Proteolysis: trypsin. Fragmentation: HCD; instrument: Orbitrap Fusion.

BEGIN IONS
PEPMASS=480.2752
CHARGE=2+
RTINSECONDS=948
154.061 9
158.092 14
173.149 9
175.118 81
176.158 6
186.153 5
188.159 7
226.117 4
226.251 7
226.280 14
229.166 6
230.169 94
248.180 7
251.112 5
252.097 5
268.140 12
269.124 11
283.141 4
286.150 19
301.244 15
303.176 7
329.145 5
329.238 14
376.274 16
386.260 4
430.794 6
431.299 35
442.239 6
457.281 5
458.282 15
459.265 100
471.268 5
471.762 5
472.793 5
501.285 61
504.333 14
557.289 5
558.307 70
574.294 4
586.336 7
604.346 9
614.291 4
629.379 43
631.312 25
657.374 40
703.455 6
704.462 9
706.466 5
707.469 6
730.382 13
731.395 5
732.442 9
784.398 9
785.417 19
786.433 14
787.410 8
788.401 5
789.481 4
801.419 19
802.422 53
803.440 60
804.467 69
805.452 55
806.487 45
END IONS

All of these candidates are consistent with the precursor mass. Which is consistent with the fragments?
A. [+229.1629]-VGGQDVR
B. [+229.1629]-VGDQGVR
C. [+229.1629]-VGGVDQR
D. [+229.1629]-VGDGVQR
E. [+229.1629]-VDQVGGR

Result: D, [+229.1629]-VGDGVQR. Matched b and y ions by option: 5 for A, 7 for B, 7 for C, 10 for D and 3 for E.

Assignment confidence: 99%
Labelled peaks: 158.092 (y1-NH3), 175.118 (y1), 230.169 (intact tag), 286.150 (y2-NH3), 301.244 (a1), 303.176 (y2), 329.145 (internal GDGV), 329.238 (b1), 386.260 (b2), 442.239 (y4-NH3), 459.265 (y4), 471.268 (p-H2O(2+)), 471.762 (p-NH3(2+)), 501.285 (b3), 558.307 (b4), 574.294 (y5), 614.291 (y6-NH3), 629.379 (a5), 631.312 (y6), 657.374 (b5)